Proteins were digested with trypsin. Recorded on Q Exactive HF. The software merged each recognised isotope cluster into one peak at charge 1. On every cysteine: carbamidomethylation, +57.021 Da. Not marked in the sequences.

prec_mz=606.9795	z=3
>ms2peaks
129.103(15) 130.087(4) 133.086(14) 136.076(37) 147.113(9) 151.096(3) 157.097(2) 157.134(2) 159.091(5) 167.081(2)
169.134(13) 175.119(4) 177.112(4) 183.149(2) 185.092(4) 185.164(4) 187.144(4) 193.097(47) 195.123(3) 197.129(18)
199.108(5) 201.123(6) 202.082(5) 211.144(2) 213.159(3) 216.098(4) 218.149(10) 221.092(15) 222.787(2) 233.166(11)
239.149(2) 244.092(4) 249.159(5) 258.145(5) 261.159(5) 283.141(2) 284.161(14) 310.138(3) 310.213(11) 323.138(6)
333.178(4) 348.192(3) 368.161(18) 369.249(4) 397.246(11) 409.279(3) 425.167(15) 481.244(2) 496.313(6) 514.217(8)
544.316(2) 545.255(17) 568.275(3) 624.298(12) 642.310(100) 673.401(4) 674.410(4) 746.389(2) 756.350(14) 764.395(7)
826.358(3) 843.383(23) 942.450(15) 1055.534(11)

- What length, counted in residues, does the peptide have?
  Its length is 17 residues.

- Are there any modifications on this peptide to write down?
  No, there is none to report.

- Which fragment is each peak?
  129.10 = y1-H2O, 130.09 = y1-NH3, 136.08 = imm Y, 147.11 = y1, 157.10 = int SP-CO, 167.08 = int SP-H2O, 169.13 = int PV-CO, 185.09 = int SP, 185.16 = int VI-CO, 193.10 = a2, 197.13 = int PV, 201.12 = y2-NH3, 202.08 = int SN, 213.16 = int VI, 218.15 = y2, 221.09 = b2, 233.17 = int FI-CO, 261.16 = int FI, 284.16 = int SPV, 310.14 = int PPD, 310.21 = int PVI, 333.18 = y3, 348.19 = int FIS, 368.16 = b3, 397.25 = int ISPV, 409.28 = int PVIV, 425.17 = int PPDD, 481.24 = b4, 496.31 = int PVIVS, 545.26 = y5, 568.28 = b5, 624.30 = y6-H2O, 642.31 = y6, 746.39 = b7-H2O, 756.35 = y7, 764.40 = b7, 826.36 = y8-NH3, 843.38 = y8, 942.45 = y9, 1055.53 = y10

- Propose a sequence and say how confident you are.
    GYFISPVIVSNPPDDAK, probability 99%

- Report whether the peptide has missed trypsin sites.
  Zero missed sites.

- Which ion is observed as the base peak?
  Ion y6 is the peak at m/z 642.310: the last 6 residues (PPDDAK), charge 1+.

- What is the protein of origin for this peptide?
  aldehyde dehydrogenase (NAD(+)) (VDGE_03970, A0A444RYY2), residues 357 to 373 (not unique: other genes encoding it, 1).

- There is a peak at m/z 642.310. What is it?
  m/z 642.310 is y6: the last 6 residues (PPDDAK), charge 1+.